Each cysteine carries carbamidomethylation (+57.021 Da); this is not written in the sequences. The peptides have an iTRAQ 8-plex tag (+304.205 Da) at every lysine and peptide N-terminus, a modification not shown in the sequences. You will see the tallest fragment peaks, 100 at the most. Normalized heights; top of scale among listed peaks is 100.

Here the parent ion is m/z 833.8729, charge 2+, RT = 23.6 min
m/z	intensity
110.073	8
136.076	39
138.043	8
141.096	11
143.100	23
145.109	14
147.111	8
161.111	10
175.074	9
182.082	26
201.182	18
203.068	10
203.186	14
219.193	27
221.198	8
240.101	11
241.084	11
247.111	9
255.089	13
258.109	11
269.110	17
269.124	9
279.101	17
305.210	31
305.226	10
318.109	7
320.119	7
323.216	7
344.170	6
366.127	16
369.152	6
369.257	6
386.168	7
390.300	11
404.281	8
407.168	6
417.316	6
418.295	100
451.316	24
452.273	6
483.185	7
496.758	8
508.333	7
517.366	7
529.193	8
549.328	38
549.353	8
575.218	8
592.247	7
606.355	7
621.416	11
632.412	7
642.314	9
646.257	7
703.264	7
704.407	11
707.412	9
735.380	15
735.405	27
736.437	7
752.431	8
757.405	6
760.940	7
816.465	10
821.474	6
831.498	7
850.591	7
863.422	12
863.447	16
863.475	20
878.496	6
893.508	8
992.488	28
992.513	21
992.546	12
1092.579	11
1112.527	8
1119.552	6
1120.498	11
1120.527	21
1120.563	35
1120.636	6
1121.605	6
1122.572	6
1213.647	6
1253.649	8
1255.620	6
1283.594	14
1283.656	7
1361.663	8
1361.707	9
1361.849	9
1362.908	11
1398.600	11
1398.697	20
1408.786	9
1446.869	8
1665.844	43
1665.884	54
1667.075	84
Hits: {"IMGEQEQYDSY": "very high"}
Mods: only the fixed ones
Calculated monoisotopic mass: 1665.7499 Da
Error: -11.2 ppm
Explained intensity: 29%
Bond coverage: 9 of 10
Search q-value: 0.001
Observed mass: 1665.731 Da
Specificity: one end was not made by the enzyme
Residues the ladder does not order: Y8-D9
Ions assigned: imm(Y) at 136.076 | y1 at 182.082 | y2 at 269.110 | tag ion at 305.210 | internal MGE at 318.109 | y3-H2O at 366.127 | internal QEQ at 386.168 | a1 at 390.300 | b1 at 418.295 | y4-H2O at 529.193 | b2 at 549.328 | b3 at 606.355 | b4 at 735.405 | b5 at 863.447 | b6 at 992.513 | b7 at 1120.563

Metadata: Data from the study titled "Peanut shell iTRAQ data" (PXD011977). Taxonomy: Arachis hypogaea. enzyme=trypsin. MS used: TripleTOF 5600.